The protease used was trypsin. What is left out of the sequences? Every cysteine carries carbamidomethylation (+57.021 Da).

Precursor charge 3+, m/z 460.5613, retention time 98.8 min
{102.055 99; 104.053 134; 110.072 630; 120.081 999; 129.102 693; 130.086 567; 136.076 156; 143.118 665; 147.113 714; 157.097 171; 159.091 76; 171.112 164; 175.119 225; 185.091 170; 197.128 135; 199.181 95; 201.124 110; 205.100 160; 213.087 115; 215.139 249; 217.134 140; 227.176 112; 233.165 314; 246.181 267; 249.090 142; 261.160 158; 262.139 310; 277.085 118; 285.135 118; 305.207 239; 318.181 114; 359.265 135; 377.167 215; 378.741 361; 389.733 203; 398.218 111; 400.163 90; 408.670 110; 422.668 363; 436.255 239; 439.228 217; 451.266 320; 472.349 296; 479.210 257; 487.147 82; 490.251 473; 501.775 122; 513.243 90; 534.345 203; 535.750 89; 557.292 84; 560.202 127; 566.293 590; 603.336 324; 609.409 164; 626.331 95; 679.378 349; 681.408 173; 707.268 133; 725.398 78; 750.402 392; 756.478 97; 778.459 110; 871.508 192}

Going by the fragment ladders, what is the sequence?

The precursor is at m/z 460.5613, its charge is 3+, and its neutral mass is 1378.662 Da.

y ladder, read from the C-terminal end, beginning with water plus a proton (19.018):
y1 147.113: +128.095 = K
y2 246.181: +99.068 = V
y3 359.265: +113.084 = L/I
y4 472.349: +113.084 = L/I
y5 609.409: +137.060 = H
y6 756.478: +147.069 = F
y7 871.508: +115.030 = D
The gap from the last y ion to the whole peptide (MH+) is 508.16, which corresponds to residues left unassigned

Sequence with mass gaps: {508.16}DFHLLVK. I and L are not distinguished.

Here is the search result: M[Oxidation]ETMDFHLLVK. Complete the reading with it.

The gap of 508.16 is M[Oxidation]ETM, calculated 508.166.
Its calculated mass is 1378.662 Da, and the precursor gives 1378.662.

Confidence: 98%
Annotation: 102.055 (imm. E), 104.053 (imm. M), 110.072 (imm. H), 120.081 (imm. F), 129.102 (y1-H2O), 130.086 (y1-NH3), 147.113 (y1), 213.087 (b2-CH4SO), 246.181 (y2), 249.090 (a2), 277.085 (b2), 305.207 (y5++), 359.265 (y3), 378.741 (y6++), 398.218 (internal-FHL), 400.163 (internal-DFH), 436.255 (y7++), 439.228 (prec-CH4SO+++), 472.349 (y4), 501.775 (y8++), 513.243 (internal-DFHL), 560.202 (b5-CH4SO), 609.409 (y5), 707.268 (b6-CH4SO), 756.478 (y6), 871.508 (y7)
Likely also present: GLFIIDDK [z=2] - 171.112 (b2), 262.139 (y2), 318.181 (b3), 377.167 (y3), 490.251 (y4), 603.336 (y5), 750.402 (y6)